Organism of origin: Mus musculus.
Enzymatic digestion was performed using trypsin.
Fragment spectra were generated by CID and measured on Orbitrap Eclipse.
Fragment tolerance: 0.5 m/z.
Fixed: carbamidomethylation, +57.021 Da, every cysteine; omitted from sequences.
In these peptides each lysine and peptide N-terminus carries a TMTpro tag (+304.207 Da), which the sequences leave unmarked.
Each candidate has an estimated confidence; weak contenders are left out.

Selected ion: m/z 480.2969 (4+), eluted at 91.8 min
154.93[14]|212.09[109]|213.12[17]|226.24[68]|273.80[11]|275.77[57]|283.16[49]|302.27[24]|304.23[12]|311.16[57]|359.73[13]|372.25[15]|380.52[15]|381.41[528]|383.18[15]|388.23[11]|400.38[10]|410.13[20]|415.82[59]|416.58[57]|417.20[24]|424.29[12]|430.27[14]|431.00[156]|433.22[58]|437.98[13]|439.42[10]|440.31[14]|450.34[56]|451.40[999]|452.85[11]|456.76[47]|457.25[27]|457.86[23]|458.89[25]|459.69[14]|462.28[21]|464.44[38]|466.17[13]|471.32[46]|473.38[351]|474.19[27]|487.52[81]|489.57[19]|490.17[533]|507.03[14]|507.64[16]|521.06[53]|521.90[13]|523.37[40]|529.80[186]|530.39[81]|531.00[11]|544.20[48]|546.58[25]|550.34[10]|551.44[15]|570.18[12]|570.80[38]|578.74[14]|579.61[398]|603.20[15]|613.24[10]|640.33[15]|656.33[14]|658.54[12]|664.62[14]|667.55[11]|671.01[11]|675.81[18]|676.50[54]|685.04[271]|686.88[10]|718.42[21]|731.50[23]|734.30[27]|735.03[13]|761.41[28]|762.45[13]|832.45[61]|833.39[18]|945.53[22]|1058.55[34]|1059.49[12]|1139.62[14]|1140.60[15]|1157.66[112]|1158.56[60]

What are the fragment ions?
226.24 y1(2+) | 275.77 y2(2+) | 381.41 y5(2+) | 431.00 y6(2+) | 433.22 b1 | 451.40 y1 | 464.44 b6-H2O(2+) | 473.38 b6(2+) | 487.52 y7(2+) | 529.80 b7(2+) | 544.20 y8(2+) | 579.61 b8(2+) | 685.04 b11(2+) | 718.42 b4 | 761.41 y5 | 762.45 y5 13C | 832.45 b5 | 833.39 b5 13C | 945.53 b6 | 1058.55 b7 | 1059.49 b7 13C | 1157.66 b8 | 1158.56 b8 13C

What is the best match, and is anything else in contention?
1. QIGDNLIVPGGVK (almost certain, 99%)

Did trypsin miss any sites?
No site was missed.